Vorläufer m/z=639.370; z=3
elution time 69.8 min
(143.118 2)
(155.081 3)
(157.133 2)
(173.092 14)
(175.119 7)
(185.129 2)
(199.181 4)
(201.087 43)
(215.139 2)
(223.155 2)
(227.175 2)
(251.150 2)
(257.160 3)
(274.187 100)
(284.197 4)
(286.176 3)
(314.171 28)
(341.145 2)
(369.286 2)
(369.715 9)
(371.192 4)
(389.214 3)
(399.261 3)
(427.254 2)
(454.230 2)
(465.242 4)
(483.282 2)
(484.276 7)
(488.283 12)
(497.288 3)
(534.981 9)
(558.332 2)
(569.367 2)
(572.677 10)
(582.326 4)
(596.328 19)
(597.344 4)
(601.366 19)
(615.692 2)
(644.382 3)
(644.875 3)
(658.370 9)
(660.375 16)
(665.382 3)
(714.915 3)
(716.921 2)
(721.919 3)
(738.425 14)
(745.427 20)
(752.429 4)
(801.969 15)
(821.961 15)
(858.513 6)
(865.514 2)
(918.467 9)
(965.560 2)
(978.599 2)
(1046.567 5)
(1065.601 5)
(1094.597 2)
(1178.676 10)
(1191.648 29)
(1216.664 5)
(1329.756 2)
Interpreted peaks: y1 +R 175.119; y2 +V 274.187; y3 +D 389.214; y4 +V 488.283; y5 +I 601.366; y6 +H 738.425; y6²⁺ 369.715; y8 +NI 965.560; y8²⁺ 483.282; y9 +E 1094.597; y10 +P 1191.648; y10²⁺ 596.328; y11²⁺ +K 660.375; y12²⁺ +I 716.921; y13²⁺ +G 745.427; y14²⁺ +L 801.969; y14³⁺ 534.981; y15²⁺ +L 858.513; y15³⁺ 572.677; y16³⁺ +E 615.692; b2 +AE 201.087; b3 +L 314.171; b4 +L 427.254; b5 +G 484.276; b10 1065.601; b11 +I 1178.676; b12²⁺ +H 658.370; b13²⁺ +I 714.915; b15²⁺ +VD 821.961; y2-NH3 257.160; a2 173.092; a3 286.176; a4 399.261; internal LL-CO 199.181; internal IH-CO 223.155; internal LL 227.175; internal IH 251.150; internal LLG 284.197; internal PEN 341.145; internal PENI 454.230
Candidate: AELLGIKPENIHIVDVR 0.99
Formula: C86H146N24O25
Monoisotopic mass: 1915.0891 Da
Cleavages seen: 16 of 16
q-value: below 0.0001
Source protein: Argininosuccinate synthase (argG, A1AZB7)
Location: 53-69
Precursor neutral mass: 1915.088 Da
Order not fixed by the main ion series: none

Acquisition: Species: Paracoccus denitrificans SD1. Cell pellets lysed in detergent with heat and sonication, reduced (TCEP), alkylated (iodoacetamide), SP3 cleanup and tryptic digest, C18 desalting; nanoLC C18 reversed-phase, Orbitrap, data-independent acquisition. Conditions of this sample: material: cells. The enzyme used for digestion was trypsin. How were the spectra acquired? On Orbitrap Exploris 480, using HCD.